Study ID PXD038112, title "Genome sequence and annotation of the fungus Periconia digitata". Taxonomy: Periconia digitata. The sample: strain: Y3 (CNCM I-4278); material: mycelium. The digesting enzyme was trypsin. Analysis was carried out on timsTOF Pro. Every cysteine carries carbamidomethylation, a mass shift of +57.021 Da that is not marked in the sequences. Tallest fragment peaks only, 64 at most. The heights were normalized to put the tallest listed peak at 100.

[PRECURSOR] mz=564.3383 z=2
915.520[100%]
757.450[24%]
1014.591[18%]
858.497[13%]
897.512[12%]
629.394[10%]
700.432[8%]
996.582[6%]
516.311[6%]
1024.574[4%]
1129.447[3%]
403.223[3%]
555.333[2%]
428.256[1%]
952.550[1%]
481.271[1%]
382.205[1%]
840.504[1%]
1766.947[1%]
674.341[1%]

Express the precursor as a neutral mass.
1126.662 Da, from (m/z − 1.00728) × 2.

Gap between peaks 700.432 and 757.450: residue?
Taking the difference yields 57.018, in agreement with glycine (G), residue mass 57.021.

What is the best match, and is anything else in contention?
IVGTGALIVER (high)

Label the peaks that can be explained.
y3+ +VER = 403.223 | y4+ +I = 516.311 | y5+ +L = 629.394 | y6+ +A = 700.432 | y7+ +G = 757.450 | y8+ +T = 858.497 | y9+ +G = 915.520 | y10+ +V = 1014.591 | y9-H2O+ = 897.512 | y10-H2O+ = 996.582 | b6-H2O+ = 481.271 | p-H2O++ = 555.333